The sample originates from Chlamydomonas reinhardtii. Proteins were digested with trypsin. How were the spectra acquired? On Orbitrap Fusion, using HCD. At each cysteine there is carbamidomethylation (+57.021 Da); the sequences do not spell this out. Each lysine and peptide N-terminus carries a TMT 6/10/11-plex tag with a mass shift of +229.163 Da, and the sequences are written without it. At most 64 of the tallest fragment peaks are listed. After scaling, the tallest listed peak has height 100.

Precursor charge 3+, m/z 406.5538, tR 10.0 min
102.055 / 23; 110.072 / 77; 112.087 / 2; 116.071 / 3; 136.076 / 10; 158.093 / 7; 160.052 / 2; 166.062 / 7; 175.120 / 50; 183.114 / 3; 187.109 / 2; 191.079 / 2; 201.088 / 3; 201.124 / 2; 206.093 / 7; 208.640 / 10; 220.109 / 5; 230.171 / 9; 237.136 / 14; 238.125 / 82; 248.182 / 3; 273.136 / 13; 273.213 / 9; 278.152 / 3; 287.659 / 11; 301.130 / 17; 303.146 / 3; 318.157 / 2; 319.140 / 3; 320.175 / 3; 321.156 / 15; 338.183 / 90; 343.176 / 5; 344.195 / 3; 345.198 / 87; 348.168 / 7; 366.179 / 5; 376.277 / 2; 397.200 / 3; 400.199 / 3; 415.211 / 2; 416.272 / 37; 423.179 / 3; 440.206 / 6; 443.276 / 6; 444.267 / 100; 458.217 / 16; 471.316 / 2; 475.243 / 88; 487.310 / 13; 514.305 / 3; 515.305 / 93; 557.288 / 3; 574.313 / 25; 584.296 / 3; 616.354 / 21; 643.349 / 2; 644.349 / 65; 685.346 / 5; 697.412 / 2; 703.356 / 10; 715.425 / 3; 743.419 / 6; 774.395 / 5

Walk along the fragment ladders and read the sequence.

A precursor at m/z 406.5538 with charge 3+ means a neutral mass of 1216.640 Da.

y ions: C-terminus first, starting mass water plus a proton (19.018):
y1 175.120: +156.102 = R
y2 338.183: +163.063 = Y
y3 475.243: +137.060 = H
y4 574.313: +99.070 = V
y5 703.356: +129.043 = E
y6 774.395: +71.039 = A
Whole peptide (MH+) minus the last y ion: 443.25 = a gap that could be D + V, after taking off the terminal +229.16

b ladder from the N-terminus, baseline proton = 1.007:
b1 345.198: +344.191 = D with the terminal +229.16
b2 444.267: +99.069 = V
b3 515.305: +71.038 = A
b4 644.349: +129.044 = E
b5 743.419: +99.070 = V
Mass difference, last b ion to MH+ minus H2O: 456.22 = a gap (residues unknown)

This spectrum was matched to DVAEVHYR, which has a computed mass of 1216.640 Da.

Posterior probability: 0.99
What each peak is:
175.120 y_1
338.183 y_2
475.243 y_3
238.125 y_3++
574.313 y_4
287.659 y_4++
703.356 y_5
774.395 y_6
345.198 b_1
444.267 b_2
515.305 b_3
644.349 b_4
743.419 b_5
158.093 y_1-NH3
320.175 y_2-H2O
321.156 y_2-NH3
458.217 y_3-NH3
557.288 y_4-NH3
685.346 y_5-H2O
343.176 y_5-H2O++
416.272 a_2
487.310 a_3
616.354 a_4
715.425 a_5
201.088 int(AE)
237.136 int(VH)
273.136 int(HY-CO)
301.130 int(HY)
348.168 int(EVH-H2O)
366.179 int(EVH)
400.199 int(VHY)
102.055 immonium E
110.072 immonium H
112.087 immonium R-NH3
136.076 immonium Y
230.171 cleaved tag